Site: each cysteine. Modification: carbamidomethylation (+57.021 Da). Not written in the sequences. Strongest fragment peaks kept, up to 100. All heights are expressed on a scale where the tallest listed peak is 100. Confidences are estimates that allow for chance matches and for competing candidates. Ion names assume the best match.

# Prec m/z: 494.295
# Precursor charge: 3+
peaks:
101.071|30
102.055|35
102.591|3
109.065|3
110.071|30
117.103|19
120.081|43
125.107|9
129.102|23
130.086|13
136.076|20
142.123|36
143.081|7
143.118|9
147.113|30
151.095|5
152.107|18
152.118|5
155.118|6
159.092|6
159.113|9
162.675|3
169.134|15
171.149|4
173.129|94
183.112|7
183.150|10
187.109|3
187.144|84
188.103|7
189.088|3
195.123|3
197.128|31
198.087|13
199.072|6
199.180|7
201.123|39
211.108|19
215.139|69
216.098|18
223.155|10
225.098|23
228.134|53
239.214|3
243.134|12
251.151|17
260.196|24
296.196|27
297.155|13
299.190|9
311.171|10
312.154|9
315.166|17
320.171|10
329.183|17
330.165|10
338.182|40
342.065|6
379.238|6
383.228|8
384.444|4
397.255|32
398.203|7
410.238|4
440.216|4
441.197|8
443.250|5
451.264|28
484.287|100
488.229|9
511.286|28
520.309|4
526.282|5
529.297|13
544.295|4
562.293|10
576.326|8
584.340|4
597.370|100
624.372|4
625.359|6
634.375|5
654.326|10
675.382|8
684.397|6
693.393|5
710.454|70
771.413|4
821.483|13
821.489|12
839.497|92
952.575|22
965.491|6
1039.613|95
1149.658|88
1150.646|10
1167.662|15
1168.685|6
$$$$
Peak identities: 101.071 imm(Q), 102.055 imm(E), 110.071 imm(H), 129.102 y1-H2O, 130.086 y1-NH3, 147.113 y1, 173.129 int(TV-CO), 183.112 int(TV-H2O), 187.144 a2, 188.103 int(QS-CO), 197.128 b2-H2O, 198.087 int(QS-H2O), 201.123 int(TV), 215.139 b2, 216.098 int(QS), 223.155 int(HL-CO), 225.098 int(SH), 228.134 int(VQ), 243.134 int(IE), 251.151 int(HL), 260.196 y2, 296.196 b3-H2O, 297.155 int(VQS-H2O), 299.190 y5^2+, 311.171 int(TVQ-H2O), 312.154 int(SIE-H2O), 315.166 int(VQS), 320.171 int(ISH-H2O), 329.183 int(TVQ), 330.165 int(SIE), 338.182 int(ISH), 397.255 y3, 443.250 int(SIEI), 451.264 int(IISH), 484.287 y4, 511.286 b5-H2O, 520.309 y9^2+, 529.297 b5, 584.340 y10^2+, 597.370 y5, 624.372 b6-H2O, 625.359 b6-NH3, 684.397 y12^2+, 710.454 y6, 821.489 y7-H2O, 839.497 y7, 952.575 y8, 1039.613 y9, 1149.658 y10-H2O, 1150.646 y10-NH3, 1167.662 y10
Putative peptide: LTVQSIEIISHLK
Estimated confidence: 99%
Elemental formula: C67H117N17O20 | Matched intensity: 79% | Bond coverage: 12 of 12 | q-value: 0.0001 | Measured neutral mass: 1479.863 Da | Stretches of unproven order: none

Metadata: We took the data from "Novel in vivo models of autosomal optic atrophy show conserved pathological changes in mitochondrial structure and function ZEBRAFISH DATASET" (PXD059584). Taxon: Danio rerio. Sample details: material: larval heads. The digesting enzyme was trypsin. Measurements were performed with Q Exactive as the instrument. Note that fragments of known charge are reported as if singly charged.